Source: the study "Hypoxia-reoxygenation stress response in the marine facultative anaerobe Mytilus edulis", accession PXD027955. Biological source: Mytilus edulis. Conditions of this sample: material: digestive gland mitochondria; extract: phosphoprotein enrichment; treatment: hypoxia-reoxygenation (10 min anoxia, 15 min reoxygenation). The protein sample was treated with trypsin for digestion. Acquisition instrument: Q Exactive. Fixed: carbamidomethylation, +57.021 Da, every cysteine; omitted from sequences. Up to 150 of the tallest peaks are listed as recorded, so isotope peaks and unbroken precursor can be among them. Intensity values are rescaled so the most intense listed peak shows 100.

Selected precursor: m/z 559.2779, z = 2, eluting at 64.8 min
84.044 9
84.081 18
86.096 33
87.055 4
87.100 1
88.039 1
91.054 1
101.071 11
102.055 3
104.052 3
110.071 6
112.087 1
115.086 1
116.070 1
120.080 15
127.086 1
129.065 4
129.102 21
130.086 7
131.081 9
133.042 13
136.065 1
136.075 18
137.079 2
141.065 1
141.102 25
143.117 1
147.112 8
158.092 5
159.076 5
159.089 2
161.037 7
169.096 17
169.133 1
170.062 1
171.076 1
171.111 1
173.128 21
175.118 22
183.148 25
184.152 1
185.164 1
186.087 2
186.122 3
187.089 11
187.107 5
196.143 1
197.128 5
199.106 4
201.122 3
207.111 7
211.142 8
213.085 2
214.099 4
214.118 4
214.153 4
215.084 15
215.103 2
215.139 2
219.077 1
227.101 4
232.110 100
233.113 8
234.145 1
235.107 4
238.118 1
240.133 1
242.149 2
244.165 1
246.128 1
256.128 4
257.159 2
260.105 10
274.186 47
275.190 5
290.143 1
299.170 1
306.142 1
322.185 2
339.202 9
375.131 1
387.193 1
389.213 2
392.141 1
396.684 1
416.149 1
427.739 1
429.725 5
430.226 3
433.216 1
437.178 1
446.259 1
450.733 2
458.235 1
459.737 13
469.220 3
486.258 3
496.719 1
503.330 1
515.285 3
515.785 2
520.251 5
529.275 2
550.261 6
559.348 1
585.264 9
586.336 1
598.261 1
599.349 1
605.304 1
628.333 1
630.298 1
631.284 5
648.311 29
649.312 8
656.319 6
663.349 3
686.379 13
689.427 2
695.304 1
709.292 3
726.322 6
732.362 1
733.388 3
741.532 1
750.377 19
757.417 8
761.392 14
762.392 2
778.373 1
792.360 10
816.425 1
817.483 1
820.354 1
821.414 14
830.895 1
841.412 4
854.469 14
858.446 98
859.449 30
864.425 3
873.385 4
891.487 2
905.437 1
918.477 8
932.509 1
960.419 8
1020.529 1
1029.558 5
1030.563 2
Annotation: 175.118 is y1 +R, 274.186 is y2 +V, 389.213 is y3 +D, 520.251 is y4 +M, 648.311 is y5 +Q, 761.392 is y6 +I, 858.446 is y7 +P, 429.725 is y7^2, 260.105 is b2 +CV, 158.092 is y1-NH3, 257.159 is y2-NH3, 630.298 is y5-H2O, 631.284 is y5-NH3, 841.412 is y7-NH3, 133.042 is a1, 232.110 is a2, 169.133 is VP-CO internal, 183.148 is PI-CO internal, 187.107 is DV-CO internal, 197.128 is VP internal, 211.142 is PI internal, 214.153 is IQ-CO internal, 215.103 is DV internal, 242.149 is IQ internal, 339.202 is PIQ internal, 375.131 is QMD internal, 585.264 is PIQMD internal, 84.044 is imm. Q-NH3, 86.096 is imm. L/I, 88.039 is imm. D, 101.071 is imm. Q, 104.052 is imm. M, 112.087 is imm. R-NH3, 87.100 is imm. L/I iso1, 184.152 is PI-CO internal iso1, 233.113 is a2 iso1, 275.190 is y2 iso1, 430.226 is y7^2 iso1, 649.312 is y5 iso1, 762.392 is y6 iso1, 859.449 is y7 iso1
What it could be:
* CVPIQMDVR (prob. 0.99)
Elemental formula: C46H80N14O14S2; Calculated monoisotopic mass: 1116.5420 Da; Precursor error: -0.7 ppm; Explained intensity: 53%; Neutral mass: 1116.541 Da; Stretches of unproven order: C1-V2
Further peaks fit a co-eluting peptide: GGVLPSGNFDR [z=2] - 214.118 is b3, 290.143 is y2, 695.304 is y6, 792.360 is y7, 905.437 is y8